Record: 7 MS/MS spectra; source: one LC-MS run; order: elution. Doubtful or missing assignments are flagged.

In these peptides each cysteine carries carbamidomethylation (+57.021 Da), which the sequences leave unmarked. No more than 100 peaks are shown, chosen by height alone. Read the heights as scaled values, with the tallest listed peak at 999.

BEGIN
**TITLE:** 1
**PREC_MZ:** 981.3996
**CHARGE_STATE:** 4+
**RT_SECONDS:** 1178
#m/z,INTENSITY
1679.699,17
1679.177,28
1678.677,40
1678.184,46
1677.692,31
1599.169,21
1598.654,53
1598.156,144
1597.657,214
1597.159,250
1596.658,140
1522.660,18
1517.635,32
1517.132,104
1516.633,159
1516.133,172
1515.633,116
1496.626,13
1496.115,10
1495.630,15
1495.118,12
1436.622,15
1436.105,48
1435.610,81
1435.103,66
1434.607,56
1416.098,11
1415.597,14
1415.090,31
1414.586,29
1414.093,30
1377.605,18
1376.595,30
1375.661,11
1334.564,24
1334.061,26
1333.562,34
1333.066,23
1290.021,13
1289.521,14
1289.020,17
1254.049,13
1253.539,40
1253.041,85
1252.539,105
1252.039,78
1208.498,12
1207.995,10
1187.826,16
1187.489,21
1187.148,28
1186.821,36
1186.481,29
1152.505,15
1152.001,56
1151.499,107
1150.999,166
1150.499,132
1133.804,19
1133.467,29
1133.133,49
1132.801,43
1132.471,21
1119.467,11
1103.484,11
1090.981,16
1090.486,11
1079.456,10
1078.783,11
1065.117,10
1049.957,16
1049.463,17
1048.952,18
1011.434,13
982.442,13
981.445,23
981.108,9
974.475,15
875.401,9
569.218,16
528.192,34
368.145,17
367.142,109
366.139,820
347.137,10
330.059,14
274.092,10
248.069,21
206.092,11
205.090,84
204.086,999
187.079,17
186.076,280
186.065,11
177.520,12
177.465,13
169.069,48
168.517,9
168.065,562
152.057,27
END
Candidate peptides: no reliable match

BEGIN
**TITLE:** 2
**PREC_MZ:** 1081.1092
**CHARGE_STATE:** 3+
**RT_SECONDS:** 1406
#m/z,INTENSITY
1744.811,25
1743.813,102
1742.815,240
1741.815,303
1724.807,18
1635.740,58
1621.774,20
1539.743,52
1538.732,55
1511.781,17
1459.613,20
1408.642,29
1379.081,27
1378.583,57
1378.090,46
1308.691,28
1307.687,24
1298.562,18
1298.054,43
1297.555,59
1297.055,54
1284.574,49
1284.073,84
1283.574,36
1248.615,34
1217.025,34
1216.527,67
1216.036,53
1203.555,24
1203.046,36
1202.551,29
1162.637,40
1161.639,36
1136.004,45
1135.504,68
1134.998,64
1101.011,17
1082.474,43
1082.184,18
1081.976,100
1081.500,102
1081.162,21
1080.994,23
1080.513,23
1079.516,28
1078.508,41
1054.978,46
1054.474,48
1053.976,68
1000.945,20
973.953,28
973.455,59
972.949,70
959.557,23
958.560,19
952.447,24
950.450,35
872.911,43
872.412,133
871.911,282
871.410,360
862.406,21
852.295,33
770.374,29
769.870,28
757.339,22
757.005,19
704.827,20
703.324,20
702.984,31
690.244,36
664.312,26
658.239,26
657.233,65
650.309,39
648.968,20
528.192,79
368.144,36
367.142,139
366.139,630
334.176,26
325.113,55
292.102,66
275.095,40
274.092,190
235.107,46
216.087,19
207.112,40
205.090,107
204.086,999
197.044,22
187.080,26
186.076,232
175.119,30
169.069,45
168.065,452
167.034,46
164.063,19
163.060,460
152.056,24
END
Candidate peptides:
  AYVCGIQNSVSANR carrying about 1703 Da of N-glycan of unsettled composition - strong, 90%
Peak annotations: 168.065 oxonium HexNAc-2H2O; 169.069 oxonium HexNAc-2H2O isotope; 175.119 y1; 186.076 oxonium HexNAc-H2O; 187.080 oxonium HexNAc-H2O isotope; 204.086 oxonium HexNAc; 205.090 oxonium HexNAc isotope; 207.112 a2; 235.107 b2; 334.176 b3; 366.139 oxonium HexHexNAc; 367.142 oxonium HexHexNAc isotope; 368.144 oxonium HexHexNAc 2nd isotope; 528.192 oxonium Hex2HexNAc; 648.968 Y2 3+; 664.312 b6; 702.984 Y3 3+; 703.324 Y3 3+ isotope; 757.005 Y4 3+; 757.339 Y4 3+ isotope; 769.870 Y0 2+; 770.374 Y0 2+ isotope; 871.410 Y1 2+; 871.911 Y1 2+ isotope; 872.412 Y1 2+ 2nd isotope; 872.911 Y1 2+ 3rd isotope; 972.949 Y2 2+; 973.455 Y2 2+ isotope; 973.953 Y2 2+ 2nd isotope; 1053.976 Y3 2+; 1054.474 Y3 2+ isotope; 1054.978 Y3 2+ 2nd isotope; 1134.998 Y4 2+; 1135.504 Y4 2+ isotope; 1136.004 Y4 2+ 2nd isotope; 1216.036 Y5 2+; 1216.527 Y5 2+ isotope; 1217.025 Y5 2+ 2nd isotope; 1538.732 Y0; 1539.743 Y0 isotope; 1741.815 Y1; 1742.815 Y1 isotope; 1743.813 Y1 2nd isotope; 1744.811 Y1 3rd isotope

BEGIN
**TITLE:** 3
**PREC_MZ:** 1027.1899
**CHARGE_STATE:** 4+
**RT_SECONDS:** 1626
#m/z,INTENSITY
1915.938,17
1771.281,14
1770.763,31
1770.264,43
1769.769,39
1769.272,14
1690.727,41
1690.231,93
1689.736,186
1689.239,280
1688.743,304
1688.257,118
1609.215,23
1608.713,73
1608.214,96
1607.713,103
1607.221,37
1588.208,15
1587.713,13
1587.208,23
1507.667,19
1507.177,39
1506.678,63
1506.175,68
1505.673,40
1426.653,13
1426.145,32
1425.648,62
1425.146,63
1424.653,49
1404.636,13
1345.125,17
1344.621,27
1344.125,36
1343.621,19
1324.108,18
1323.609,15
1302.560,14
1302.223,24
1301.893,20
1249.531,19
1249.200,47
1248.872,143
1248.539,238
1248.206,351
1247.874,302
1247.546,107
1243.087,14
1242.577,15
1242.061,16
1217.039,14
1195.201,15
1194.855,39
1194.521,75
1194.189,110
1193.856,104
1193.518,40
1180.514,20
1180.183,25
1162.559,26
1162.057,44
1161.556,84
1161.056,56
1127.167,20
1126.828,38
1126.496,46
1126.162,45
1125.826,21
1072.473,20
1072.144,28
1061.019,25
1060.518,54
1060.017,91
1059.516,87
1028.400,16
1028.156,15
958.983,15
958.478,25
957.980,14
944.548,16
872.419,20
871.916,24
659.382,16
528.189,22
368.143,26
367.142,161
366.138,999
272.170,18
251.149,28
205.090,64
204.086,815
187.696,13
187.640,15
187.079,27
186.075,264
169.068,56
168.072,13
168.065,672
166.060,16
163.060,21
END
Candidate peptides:
  IHMDCSN[Glycan:HexNAc6Hex6]LTALATSKPR - strong, 90%
Modifications: an N-glycan of composition HexNAc6Hex6 on N7 | Monoisotopic mass: 4104.7383 Da
Peak annotations: 168.065 oxonium HexNAc-2H2O; 169.068 oxonium HexNAc-2H2O isotope; 186.075 oxonium HexNAc-H2O; 187.079 oxonium HexNAc-H2O isotope; 204.086 oxonium HexNAc; 205.090 oxonium HexNAc isotope; 251.149 b2; 272.170 y2; 366.138 oxonium HexHexNAc; 367.142 oxonium HexHexNAc isotope; 368.143 oxonium HexHexNAc 2nd isotope; 528.189 oxonium Hex2HexNAc; 659.382 y6; 944.548 y9; 957.980 Y0 2+; 958.478 Y0 2+ isotope; 958.983 Y0 2+ 2nd isotope; 1059.516 Y1 2+; 1060.017 Y1 2+ isotope; 1060.518 Y1 2+ 2nd isotope; 1061.019 Y1 2+ 3rd isotope; 1161.056 Y2 2+; 1161.556 Y2 2+ isotope; 1162.057 Y2 2+ 2nd isotope; 1162.559 Y2 2+ 3rd isotope

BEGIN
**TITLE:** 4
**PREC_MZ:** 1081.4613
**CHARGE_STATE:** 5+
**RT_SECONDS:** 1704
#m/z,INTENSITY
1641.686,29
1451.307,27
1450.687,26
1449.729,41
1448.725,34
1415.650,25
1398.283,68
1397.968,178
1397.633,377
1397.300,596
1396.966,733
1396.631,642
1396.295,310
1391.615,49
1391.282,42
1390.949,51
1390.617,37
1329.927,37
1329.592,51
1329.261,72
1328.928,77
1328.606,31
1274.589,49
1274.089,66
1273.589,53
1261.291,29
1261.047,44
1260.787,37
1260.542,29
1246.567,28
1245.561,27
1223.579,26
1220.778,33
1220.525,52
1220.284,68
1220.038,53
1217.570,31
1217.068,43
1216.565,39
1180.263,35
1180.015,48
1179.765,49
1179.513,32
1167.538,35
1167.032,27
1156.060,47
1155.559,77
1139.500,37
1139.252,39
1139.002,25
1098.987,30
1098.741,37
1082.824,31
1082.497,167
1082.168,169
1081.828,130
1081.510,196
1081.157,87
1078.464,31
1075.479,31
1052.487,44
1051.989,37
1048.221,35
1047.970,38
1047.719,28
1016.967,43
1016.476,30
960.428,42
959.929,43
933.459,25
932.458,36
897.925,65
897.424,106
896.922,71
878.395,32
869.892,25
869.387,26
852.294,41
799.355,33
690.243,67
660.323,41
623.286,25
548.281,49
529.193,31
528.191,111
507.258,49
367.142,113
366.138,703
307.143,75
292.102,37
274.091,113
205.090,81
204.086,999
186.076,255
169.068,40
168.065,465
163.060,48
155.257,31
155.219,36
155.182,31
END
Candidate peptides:
  RCSQKPVTHCVEDGTYLATEVNPADTCCNITVCK carrying about 1419 Da of N-glycan of unsettled composition - strong, 90%
Peak annotations: 168.065 oxonium HexNAc-2H2O; 169.068 oxonium HexNAc-2H2O isotope; 186.076 oxonium HexNAc-H2O; 204.086 oxonium HexNAc; 205.090 oxonium HexNAc isotope; 307.143 y2; 366.138 oxonium HexHexNAc; 367.142 oxonium HexHexNAc isotope; 507.258 y4; 528.191 oxonium Hex2HexNAc; 529.193 oxonium Hex2HexNAc isotope; 660.323 b5; 799.355 b13 2+; 869.387 b15-H2O 2+; 869.892 b15-H2O 2+ isotope; 878.395 b15 2+; 959.929 b16 2+; 960.428 b16 2+ isotope; 1016.476 b17 2+; 1051.989 b18 2+; 1052.487 b18 2+ isotope; 1167.032 b20 2+; 1167.538 b20 2+ isotope; 1216.565 b21 2+; 1217.068 b21 2+ isotope; 1217.570 b21 2+ 2nd isotope; 1273.589 b22 2+; 1274.089 b22 2+ isotope; 1274.589 b22 2+ 2nd isotope; 1328.606 Y0 3+; 1396.295 Y1 3+; 1396.631 Y1 3+ isotope; 1396.966 Y1 3+ 2nd isotope; 1397.300 Y1 3+ 3rd isotope

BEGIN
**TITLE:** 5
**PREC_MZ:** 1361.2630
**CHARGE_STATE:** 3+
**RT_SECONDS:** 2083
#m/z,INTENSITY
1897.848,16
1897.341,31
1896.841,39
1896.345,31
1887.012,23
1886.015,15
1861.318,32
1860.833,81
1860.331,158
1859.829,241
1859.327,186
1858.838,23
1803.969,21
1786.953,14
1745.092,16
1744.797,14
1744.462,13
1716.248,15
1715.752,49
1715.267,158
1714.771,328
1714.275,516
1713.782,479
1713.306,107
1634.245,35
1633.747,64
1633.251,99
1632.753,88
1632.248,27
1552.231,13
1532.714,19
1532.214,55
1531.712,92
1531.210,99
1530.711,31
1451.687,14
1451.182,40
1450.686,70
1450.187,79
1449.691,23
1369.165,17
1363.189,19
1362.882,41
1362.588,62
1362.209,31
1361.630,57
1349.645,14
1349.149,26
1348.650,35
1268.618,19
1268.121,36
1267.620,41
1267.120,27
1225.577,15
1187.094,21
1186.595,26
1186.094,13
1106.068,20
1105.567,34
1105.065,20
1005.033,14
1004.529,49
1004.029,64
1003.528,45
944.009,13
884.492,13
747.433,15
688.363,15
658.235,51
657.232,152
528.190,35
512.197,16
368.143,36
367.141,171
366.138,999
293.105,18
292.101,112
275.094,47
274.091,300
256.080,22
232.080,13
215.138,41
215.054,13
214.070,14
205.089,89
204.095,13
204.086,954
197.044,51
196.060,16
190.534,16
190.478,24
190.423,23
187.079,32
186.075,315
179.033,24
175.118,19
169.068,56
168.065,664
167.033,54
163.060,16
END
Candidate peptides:
  SVTLQIYNHSLTLSAR, glycosylated (about 2279 Da of glycan, composition uncertain) - strong, 90%
Peak annotations: 168.065 oxonium HexNAc-2H2O; 169.068 oxonium HexNAc-2H2O isotope; 175.118 y1; 186.075 oxonium HexNAc-H2O; 187.079 oxonium HexNAc-H2O isotope; 204.086 oxonium HexNAc; 205.089 oxonium HexNAc isotope; 215.138 int TL; 274.091 oxonium NeuAc-H2O; 275.094 oxonium NeuAc-H2O isotope; 292.101 oxonium NeuAc; 293.105 oxonium NeuAc isotope; 366.138 oxonium HexHexNAc; 367.141 oxonium HexHexNAc isotope; 368.143 oxonium HexHexNAc 2nd isotope; 528.190 oxonium Hex2HexNAc; 657.232 oxonium HexHexNAcNeuAc; 658.235 oxonium HexHexNAcNeuAc isotope; 747.433 y7; 884.492 y8; 1003.528 Y1 2+; 1004.029 Y1 2+ isotope; 1004.529 Y1 2+ 2nd isotope; 1005.033 Y1 2+ 3rd isotope; 1105.065 Y2 2+; 1105.567 Y2 2+ isotope; 1106.068 Y2 2+ 2nd isotope; 1186.094 Y3 2+; 1186.595 Y3 2+ isotope; 1187.094 Y3 2+ 2nd isotope; 1267.120 Y4 2+; 1267.620 Y4 2+ isotope; 1268.121 Y4 2+ 2nd isotope; 1268.618 Y4 2+ 3rd isotope

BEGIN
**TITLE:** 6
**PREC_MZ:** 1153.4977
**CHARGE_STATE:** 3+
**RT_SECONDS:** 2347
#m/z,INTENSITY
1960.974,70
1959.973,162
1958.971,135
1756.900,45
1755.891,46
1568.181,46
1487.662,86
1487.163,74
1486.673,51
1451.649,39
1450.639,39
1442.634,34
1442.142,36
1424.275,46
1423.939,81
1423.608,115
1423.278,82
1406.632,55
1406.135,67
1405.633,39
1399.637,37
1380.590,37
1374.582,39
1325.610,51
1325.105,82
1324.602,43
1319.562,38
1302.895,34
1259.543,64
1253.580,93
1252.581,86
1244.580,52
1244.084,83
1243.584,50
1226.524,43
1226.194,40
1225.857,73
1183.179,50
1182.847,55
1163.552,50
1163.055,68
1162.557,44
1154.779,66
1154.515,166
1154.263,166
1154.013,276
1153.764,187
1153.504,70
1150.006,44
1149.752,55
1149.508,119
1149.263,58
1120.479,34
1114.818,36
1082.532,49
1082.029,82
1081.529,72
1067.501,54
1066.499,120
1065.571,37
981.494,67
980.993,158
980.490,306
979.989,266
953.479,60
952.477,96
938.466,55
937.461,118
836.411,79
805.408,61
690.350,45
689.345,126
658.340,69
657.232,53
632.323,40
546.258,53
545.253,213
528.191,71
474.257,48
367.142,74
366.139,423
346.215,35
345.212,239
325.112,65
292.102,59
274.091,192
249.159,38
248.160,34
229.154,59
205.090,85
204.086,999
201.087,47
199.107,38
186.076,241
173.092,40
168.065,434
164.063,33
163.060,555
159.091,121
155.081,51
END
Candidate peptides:
  YLGNATAIFFLPDEGK carrying about 1703 Da of N-glycan of unsettled composition - strong, 90%
Peak annotations: 155.081 int AT-H2O; 168.065 oxonium HexNAc-2H2O; 173.092 int AT; 186.076 oxonium HexNAc-H2O; 204.086 oxonium HexNAc; 205.090 oxonium HexNAc isotope; 249.159 a2; 366.139 oxonium HexHexNAc; 367.142 oxonium HexHexNAc isotope; 528.191 oxonium Hex2HexNAc; 545.253 y5; 546.258 y5 isotope; 658.340 y6; 805.408 y7; 952.477 y8; 953.479 y8 isotope; 979.989 Y1 2+; 980.490 Y1 2+ isotope; 980.993 Y1 2+ 2nd isotope; 981.494 Y1 2+ 3rd isotope; 1065.571 y9; 1081.529 b10-NH3; 1082.532 b10-NH3 isotope; 1153.504 precursor 3+; 1162.557 Y3 2+; 1163.055 Y3 2+ isotope; 1163.552 Y3 2+ 2nd isotope; 1243.584 Y4 2+; 1244.084 Y4 2+ isotope; 1244.580 Y4 2+ 2nd isotope; 1324.602 Y5 2+; 1325.105 Y5 2+ isotope; 1325.610 Y5 2+ 2nd isotope; 1755.891 Y0; 1756.900 Y0 isotope; 1958.971 Y1; 1959.973 Y1 isotope; 1960.974 Y1 2nd isotope

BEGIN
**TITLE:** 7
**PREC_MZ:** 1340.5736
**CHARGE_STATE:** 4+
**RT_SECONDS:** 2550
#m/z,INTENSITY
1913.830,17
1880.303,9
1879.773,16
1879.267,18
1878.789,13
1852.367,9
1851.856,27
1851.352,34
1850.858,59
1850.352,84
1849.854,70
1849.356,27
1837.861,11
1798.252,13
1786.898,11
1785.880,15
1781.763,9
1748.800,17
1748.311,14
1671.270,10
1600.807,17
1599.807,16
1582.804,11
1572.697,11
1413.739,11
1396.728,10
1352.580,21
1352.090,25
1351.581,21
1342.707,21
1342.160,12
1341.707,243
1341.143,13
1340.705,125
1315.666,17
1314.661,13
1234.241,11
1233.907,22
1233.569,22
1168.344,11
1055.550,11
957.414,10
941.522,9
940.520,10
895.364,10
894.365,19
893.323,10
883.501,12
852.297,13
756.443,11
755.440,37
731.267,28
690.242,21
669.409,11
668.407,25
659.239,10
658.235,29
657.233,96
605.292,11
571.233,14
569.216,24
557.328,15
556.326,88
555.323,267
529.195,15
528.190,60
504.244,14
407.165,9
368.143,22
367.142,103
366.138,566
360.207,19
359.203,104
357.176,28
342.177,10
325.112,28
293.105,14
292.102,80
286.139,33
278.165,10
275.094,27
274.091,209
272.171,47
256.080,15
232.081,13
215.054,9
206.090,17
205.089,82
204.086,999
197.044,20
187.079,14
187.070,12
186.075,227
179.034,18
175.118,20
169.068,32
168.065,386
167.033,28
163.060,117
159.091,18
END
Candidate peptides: not identified

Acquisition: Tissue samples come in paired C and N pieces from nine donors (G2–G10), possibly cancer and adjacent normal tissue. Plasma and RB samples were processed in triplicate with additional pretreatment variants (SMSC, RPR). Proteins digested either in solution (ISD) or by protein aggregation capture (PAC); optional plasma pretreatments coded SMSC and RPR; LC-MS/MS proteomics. enzyme=trypsin. Which fragmentation method? HCD.